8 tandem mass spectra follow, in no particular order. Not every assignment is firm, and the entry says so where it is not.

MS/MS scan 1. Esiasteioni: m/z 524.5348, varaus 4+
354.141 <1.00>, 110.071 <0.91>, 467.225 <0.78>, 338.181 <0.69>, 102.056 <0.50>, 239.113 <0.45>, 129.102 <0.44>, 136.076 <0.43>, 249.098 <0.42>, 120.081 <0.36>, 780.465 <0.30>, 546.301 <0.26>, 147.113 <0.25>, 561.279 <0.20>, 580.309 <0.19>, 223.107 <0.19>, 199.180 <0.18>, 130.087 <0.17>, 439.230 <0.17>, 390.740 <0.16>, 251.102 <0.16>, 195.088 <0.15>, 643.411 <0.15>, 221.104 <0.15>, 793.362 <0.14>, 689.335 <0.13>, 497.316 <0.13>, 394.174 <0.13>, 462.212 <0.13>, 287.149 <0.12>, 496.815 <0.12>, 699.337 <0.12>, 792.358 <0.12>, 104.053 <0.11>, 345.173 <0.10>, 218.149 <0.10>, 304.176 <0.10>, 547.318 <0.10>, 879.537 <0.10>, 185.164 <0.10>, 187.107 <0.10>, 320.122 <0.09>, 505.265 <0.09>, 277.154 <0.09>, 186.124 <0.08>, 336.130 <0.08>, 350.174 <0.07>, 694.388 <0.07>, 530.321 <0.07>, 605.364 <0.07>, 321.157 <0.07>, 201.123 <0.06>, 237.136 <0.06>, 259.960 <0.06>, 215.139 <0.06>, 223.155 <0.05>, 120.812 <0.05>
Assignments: none
Best candidate: unassigned

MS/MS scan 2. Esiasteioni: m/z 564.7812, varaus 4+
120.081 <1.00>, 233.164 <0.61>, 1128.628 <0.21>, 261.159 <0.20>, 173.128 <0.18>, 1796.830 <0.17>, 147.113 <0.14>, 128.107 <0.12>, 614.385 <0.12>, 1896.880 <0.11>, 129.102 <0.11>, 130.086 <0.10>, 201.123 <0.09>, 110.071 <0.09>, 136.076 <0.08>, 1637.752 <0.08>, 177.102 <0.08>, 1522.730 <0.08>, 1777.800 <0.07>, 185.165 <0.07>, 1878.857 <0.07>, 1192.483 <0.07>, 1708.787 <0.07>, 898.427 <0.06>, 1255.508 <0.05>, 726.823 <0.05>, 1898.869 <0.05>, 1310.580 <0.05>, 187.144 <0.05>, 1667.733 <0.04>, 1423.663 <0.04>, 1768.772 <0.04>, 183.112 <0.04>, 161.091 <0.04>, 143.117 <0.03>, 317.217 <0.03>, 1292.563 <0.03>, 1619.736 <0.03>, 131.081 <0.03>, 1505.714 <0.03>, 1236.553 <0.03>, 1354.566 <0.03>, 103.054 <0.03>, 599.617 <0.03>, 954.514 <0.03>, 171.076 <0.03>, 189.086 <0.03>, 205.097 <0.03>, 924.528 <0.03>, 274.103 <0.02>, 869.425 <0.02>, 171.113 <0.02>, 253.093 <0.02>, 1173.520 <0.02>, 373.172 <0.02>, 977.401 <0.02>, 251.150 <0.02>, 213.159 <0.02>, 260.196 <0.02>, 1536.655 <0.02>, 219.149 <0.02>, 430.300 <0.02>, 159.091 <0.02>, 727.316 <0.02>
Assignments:
147.113: y_1+ +K
260.196: y_2+ +L
317.217: y_3+ +G
430.300: y_4+ +L
614.385: y_6+ +PS
1173.520: y_10+
1310.580: y_11+ +H
1423.663: y_12+ +I
1522.730: y_13+ +V
1637.752: y_14+ +D
1708.787: y_15+ +A
898.427: y_16++ +S
1896.880: y_17+ +T
261.159: b_2+ +FI
1236.553: b_11+
129.102: y_1-H2O+
130.086: y_1-NH3+
1292.563: y_11-H2O+
1505.714: y_13-NH3+
1619.736: y_14-H2O+
1777.800: y_16-H2O+
1878.857: y_17-H2O+
233.164: a_2+
143.117: internal LG-CO
161.091: internal TS-CO
171.076: internal TS-H2O
171.113: internal LG
173.128: internal VT-CO
183.112: internal VT-H2O
185.165: internal IV-CO
189.086: internal TS
201.123: internal VT
213.159: internal IV
251.150: internal IH
274.103: internal SAD
373.172: internal SADV
110.071: immonium H
120.081: immonium F
Best candidate: FIVTSADVIHDFC[+57.0215]VPSLGLK with a calcium ion in place of two protons (+37.947 Da); the site is not settled
P(correct): 0.90

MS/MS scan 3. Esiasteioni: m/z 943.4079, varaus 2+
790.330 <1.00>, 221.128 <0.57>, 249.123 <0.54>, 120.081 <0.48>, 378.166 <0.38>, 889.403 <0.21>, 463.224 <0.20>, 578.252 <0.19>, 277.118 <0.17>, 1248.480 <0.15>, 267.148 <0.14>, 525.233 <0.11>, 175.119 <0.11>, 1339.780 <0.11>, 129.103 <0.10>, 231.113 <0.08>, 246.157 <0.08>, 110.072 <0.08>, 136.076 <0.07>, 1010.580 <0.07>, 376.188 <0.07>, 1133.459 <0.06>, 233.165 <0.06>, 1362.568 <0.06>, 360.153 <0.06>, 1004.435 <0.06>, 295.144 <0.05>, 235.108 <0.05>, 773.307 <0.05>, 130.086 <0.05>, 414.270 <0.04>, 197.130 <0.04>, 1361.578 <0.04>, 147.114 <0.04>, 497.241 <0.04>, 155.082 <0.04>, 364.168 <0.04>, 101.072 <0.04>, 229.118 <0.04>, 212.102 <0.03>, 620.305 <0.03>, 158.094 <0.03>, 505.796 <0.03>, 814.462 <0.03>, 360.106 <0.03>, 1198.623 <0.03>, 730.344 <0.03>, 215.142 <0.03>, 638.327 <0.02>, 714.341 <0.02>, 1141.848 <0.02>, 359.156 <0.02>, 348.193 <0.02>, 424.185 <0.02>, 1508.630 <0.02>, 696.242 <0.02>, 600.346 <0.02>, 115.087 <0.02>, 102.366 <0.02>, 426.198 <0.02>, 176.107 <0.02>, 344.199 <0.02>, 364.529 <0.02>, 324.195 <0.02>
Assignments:
175.119: y_1+ +R
376.188: y_3+ +SN
463.224: y_4+ +S
578.252: y_5+ +D
790.330: y_7+ +PD
1004.435: y_9+ +E[+14.0157]A
1133.459: y_10+ +E
1248.480: y_11+ +D
1361.578: y_12+ +L
1508.630: y_13+ +F
249.123: b_2+ +TF
378.166: b_3+ +E
525.233: b_4+ +F
638.327: b_5+ +L
158.094: y_1-NH3+
773.307: y_7-NH3+
231.113: b_2-H2O+
360.153: b_3-H2O+
620.305: b_5-H2O+
221.128: a_2+
497.241: a_4+
229.118: internal LD
277.118: internal FE
424.185: internal FEF
120.081: immonium F
Best candidate: TFEFLDEE[+14.0157]APDDSSNR
P(correct): 0.85
Chemical formula: C80H116N20O33

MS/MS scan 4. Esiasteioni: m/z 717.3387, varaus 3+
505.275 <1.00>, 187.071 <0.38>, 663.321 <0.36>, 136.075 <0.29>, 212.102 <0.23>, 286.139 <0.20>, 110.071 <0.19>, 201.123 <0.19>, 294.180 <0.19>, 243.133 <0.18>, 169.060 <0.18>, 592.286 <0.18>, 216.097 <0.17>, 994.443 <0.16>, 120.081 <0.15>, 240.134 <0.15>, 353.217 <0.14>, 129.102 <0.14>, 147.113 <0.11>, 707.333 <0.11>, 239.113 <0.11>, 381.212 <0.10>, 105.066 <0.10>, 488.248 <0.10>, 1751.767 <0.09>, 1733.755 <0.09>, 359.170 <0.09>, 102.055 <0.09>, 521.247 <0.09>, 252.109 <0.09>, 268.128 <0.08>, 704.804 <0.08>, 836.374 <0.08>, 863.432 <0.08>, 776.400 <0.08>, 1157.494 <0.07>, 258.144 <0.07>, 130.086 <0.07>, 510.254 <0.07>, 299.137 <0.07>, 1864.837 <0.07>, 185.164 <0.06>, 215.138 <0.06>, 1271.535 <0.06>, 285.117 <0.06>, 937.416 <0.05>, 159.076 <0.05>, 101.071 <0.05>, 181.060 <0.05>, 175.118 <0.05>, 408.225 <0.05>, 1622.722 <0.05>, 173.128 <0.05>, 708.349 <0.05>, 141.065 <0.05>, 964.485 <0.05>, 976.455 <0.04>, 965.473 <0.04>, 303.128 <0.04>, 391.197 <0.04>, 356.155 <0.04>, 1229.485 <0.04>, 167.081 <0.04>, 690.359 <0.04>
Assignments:
175.118: y_1+ +R
521.247: y_4+ +SQM
592.286: y_5+ +A
663.321: y_6+ +A
776.400: y_7+ +I
863.432: y_8+ +S
964.485: y_9+ +T
216.097: b_2+ +SQ
303.128: b_3+ +S
285.117: b_3-H2O+
356.155: b_4-H2O+
101.071: immonium Q
120.081: immonium F
136.075: immonium Y
Best candidate: SQSAYAFDNTTTSIAASQMR
P(correct): 0.90
Chemical formula: C89H140N26O34S

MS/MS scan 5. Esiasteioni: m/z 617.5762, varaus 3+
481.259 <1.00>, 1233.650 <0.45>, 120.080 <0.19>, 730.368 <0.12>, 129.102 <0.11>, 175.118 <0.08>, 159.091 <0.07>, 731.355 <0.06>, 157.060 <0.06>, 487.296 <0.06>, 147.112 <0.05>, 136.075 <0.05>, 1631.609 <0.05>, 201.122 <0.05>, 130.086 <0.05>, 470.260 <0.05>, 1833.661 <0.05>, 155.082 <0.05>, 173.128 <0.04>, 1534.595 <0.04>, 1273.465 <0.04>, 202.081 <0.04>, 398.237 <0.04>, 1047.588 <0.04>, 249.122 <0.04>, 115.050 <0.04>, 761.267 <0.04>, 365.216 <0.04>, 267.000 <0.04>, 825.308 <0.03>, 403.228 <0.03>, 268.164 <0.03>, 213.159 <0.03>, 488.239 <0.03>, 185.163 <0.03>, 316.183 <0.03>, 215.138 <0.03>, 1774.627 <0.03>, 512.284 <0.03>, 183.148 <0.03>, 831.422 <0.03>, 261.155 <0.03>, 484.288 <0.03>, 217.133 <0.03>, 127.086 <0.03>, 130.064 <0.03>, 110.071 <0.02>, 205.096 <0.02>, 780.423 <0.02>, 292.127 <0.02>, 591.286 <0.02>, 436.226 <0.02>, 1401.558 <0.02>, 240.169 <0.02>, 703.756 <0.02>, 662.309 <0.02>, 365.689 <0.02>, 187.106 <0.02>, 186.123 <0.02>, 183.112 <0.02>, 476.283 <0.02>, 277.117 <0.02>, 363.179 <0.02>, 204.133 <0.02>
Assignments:
147.112: y_1+ +K
204.133: y_2+ +G
261.155: y_3+ +G
662.309: y_7+
1534.595: y_13+
202.081: b_2+ +SN
129.102: y_1-H2O+
130.086: y_1-NH3+
186.123: y_2-H2O+
187.106: y_2-NH3+
1401.558: y_12-H2O+
1631.609: y_14-H2O+
136.075: immonium Y
159.091: immonium W
Best candidate: SNDDEQYIWESNAGGK + a calcium ion in place of two protons (+37.947 Da) (site open)
P(correct): 0.40

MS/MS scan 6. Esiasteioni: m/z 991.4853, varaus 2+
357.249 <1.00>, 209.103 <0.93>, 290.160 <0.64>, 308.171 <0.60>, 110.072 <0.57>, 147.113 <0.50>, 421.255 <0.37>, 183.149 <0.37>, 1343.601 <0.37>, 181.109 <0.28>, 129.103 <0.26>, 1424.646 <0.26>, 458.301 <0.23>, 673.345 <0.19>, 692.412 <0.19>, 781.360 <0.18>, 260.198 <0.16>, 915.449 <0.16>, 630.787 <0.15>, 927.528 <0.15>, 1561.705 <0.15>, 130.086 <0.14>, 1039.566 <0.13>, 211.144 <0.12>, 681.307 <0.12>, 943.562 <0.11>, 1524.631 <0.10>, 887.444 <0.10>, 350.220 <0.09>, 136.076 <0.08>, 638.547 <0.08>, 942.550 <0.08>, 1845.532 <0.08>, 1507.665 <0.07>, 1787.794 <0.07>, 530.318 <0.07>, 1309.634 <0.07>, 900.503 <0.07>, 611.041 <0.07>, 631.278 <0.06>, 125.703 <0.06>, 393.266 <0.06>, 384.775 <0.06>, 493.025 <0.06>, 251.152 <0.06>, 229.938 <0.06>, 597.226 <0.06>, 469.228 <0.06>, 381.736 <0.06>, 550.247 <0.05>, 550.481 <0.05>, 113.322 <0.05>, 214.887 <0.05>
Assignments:
147.113: y_1+ +K
260.198: y_2+ +L
357.249: y_3+ +P
458.301: y_4+ +T
1309.634: y_11+
1424.646: y_12+ +D
1561.705: y_13+ +H
781.360: y_13++
887.444: y_15++ +VL
209.103: b_2+ +HA
308.171: b_3+ +V
421.255: b_4+ +L
673.345: b_6+ +HD
915.449: b_8+ +QN
630.787: b_11++ +SED[+14.0157]
681.307: b_12++ +T
129.103: y_1-H2O+
130.086: y_1-NH3+
290.160: b_3-H2O+
1343.601: b_12-H2O+
1507.665: b_13-NH3+
181.109: a_2+
183.149: internal PL-CO
211.144: internal PL
251.152: internal LH
350.220: internal VLH
110.072: immonium H
136.076: immonium Y
Best candidate: HAVLHDQNSED[+14.0157]TYTPLK
P(correct): 0.50
Other contenders: HAVLHDQNSE[+14.0157]DTYTPLK (0.40)
The peaks do not settle the modification site.

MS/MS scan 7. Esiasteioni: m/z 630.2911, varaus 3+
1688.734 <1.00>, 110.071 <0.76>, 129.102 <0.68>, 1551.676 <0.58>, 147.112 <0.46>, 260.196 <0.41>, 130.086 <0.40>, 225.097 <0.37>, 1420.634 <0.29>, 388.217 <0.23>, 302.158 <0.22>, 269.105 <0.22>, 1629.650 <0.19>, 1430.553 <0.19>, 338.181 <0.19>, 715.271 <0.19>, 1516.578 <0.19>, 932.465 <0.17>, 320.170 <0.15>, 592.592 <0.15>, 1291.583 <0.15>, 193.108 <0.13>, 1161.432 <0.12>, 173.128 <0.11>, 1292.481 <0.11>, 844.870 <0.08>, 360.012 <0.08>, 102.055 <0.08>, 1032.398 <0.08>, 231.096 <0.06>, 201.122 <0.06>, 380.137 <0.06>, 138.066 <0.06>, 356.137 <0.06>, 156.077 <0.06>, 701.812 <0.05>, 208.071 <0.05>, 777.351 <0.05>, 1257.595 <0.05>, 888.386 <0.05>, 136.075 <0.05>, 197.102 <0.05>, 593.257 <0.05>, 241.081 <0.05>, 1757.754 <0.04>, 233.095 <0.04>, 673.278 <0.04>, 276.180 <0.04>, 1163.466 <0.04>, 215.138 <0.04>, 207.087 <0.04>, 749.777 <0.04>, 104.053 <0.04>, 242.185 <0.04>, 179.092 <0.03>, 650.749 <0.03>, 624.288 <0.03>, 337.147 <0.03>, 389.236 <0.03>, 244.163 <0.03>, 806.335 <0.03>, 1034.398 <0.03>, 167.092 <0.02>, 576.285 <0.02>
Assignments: none
Best candidate: unidentified

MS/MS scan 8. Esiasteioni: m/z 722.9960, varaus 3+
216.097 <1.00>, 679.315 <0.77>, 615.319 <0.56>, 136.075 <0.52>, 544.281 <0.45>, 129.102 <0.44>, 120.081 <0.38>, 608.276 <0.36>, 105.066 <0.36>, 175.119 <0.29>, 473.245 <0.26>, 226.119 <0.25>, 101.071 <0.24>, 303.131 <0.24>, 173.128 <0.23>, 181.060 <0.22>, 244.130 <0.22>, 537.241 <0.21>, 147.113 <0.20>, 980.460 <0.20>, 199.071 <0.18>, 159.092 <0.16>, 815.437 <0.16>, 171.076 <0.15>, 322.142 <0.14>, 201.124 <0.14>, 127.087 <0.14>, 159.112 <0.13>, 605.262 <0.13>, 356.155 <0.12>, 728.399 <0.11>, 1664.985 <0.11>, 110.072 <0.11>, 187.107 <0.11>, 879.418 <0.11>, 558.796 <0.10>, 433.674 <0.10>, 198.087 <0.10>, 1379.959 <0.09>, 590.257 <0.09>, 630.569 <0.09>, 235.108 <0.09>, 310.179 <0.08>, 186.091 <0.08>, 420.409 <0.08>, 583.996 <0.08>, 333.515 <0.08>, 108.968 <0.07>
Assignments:
175.119: y_1+ +R
679.315: y_6+
216.097: b_2+ +SQ
303.131: b_3+ +S
537.241: b_5+ +AY
608.276: b_6+ +A
473.245: y_4-CH4SO+
544.281: y_5-CH4SO+
615.319: y_6-CH4SO+
815.437: y_8-CH4SO+
198.087: b_2-H2O+
199.071: b_2-NH3+
356.155: b_4-H2O+
590.257: b_6-H2O+
173.128: internal SI-CO
201.124: internal SI
235.108: internal AY
322.142: internal SAY
101.071: immonium Q
120.081: immonium F
136.075: immonium Y
Best candidate: SQSAYAFDNTTTSIAASQM[+15.9949]R picked at isotope +1
P(correct): 0.85
Other contenders: SQSAYAFDN[+0.9840]TTTSIAASQM[+15.9949]R (0.05)
Deamidation and a 13C precursor both add about 1 Da.
Chemical formula: C89H140N26O35S

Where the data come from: The sample was obtained from Saccharomycopsis capsularis. The study asks whether the tRNA-Leu(CAG) gene retained in Saccharomycopsis yeasts takes part in translation of CUG codons, which are normally read as serine. This dataset holds proteomics of S. capsularis strain CBS5638 grown vegetatively, with peptide fractions and a whole cell lysate analysed to check whether CUG sites are translated as Ser or Leu. The proteins underwent trypsin digestion. The measurements were made on Q Exactive. These are deconvoluted peaks, so an ion of higher charge, the precursor included, can appear at its 1+ m/z.